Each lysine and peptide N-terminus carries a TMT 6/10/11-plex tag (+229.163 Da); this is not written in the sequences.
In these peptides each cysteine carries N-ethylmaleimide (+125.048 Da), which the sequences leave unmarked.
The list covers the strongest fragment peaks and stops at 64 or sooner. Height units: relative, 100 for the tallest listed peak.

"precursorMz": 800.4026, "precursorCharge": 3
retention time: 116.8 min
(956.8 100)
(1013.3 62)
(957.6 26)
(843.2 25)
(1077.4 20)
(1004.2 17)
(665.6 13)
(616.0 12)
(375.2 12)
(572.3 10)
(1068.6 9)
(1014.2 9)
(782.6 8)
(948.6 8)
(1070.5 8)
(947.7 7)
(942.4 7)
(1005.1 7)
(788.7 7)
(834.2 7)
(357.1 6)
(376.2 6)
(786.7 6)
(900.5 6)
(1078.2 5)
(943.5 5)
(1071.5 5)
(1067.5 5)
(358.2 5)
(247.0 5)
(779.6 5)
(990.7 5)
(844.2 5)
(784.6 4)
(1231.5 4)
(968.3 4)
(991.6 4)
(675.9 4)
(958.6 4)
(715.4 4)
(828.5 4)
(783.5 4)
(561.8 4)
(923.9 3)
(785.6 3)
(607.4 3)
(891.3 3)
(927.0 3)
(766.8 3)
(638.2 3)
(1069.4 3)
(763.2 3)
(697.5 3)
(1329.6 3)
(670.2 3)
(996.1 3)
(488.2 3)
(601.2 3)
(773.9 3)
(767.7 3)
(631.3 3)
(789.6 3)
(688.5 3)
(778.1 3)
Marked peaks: y1 +C = 247.0 | y2 +Q = 375.2 | y3 +L = 488.2 | y4 +L = 601.2 | y5 +N = 715.4 | y6 +L = 828.5 | y7 +N = 942.4 | y8 +Q = 1070.5 | b4 = 631.3 | b8 = 1067.5 | b9(2+) +Y = 616.0 | b10 +V = 1329.6 | b10(2+) = 665.6 | b13(2+) +QNL = 843.2 | b15(2+) +NL = 956.8 | b16(2+) +L = 1013.3 | b17(2+) +Q = 1077.4 | y2-H2O = 357.1 | b16-H2O(2+) = 1004.2 | y7 13C = 943.5 | y8 13C = 1071.5
Top hit: VSNTYGTDYVQNLNLLQC (prob. 90%)
Chemical formula: C102[13C]4H164N25[15N]O35S | Calculated mass: 2398.1678 Da | Precursor mass error: +7.6 ppm | Explained intensity: 59% | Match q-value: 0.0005

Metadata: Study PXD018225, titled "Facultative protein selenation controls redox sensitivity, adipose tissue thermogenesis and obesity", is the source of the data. Source species: Mus musculus. The digest was prepared with trypsin. Instrument = LTQ Orbitrap Velos; fragmentation = CID. MS2 resolution: low (0.5 m/z tolerance).